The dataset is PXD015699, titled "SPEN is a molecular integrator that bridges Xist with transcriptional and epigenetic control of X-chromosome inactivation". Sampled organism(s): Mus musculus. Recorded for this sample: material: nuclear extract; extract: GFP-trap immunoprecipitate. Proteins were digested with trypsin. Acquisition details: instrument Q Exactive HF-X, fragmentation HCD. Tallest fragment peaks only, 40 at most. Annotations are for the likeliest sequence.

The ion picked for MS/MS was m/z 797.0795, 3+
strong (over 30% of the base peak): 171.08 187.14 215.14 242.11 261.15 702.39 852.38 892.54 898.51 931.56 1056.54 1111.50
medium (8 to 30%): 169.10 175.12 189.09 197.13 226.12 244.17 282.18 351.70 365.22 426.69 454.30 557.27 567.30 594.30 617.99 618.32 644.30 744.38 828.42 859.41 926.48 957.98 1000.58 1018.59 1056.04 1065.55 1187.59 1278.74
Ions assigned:
261.15  y2
1278.74  y12
1065.55  y20++
189.09  b2
557.27  b6
1111.50  b11
957.98  b19++
171.08  b2-H2O
242.11  b3-H2O
644.30  b13-H2O++
1056.04  b21-H2O++
1056.54  b21-NH3++
282.18  internal LPA
Top candidate: TSAPAEAPRDDPPKAELPAITIE
Match confidence: 0.90
Modifications: none
Calculated mass: 2388.2173 Da
Error: -0.3 ppm
Intensity explained: 35%
Cleavages seen: 6 of 22
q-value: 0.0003
Neutral mass: 2388.217 Da
Order not fixed by the main ion series: T1-S2, P4-E6, A7-D11, P12-A19, I20-T21, I22-E23